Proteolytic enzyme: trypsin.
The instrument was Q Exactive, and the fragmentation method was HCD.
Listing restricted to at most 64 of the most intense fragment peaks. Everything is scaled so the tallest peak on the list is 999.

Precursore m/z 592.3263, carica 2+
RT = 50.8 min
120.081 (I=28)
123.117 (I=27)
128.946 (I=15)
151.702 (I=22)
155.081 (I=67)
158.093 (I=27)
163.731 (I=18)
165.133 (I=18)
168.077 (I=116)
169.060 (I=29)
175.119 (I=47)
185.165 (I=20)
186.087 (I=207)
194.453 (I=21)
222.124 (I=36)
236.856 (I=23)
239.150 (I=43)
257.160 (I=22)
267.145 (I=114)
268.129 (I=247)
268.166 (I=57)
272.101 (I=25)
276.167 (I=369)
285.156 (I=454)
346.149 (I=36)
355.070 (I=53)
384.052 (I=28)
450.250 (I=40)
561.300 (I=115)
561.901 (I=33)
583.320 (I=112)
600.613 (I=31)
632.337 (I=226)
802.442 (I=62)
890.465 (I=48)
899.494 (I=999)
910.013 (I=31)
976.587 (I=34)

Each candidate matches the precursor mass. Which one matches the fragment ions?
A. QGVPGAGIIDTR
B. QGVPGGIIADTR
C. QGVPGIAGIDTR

It's C: QGVPGIAGIDTR.

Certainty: near certain
Peak labels: 155.081 [PG internal], 158.093 [a2+], 168.077 [b2-H2O+], 169.060 [b2-NH3+], 175.119 [y1+], 186.087 [b2+], 257.160 [a3+], 267.145 [b3-H2O+], 268.129 [b3-NH3+], 268.166 [PGI internal], 276.167 [y2+], 285.156 [b3+], 450.250 [y9++], 561.300 [y5+], 583.320 [precursor-H2O++], 632.337 [y6+], 802.442 [y8+], 890.465 [b10-H2O+], 899.494 [y9+]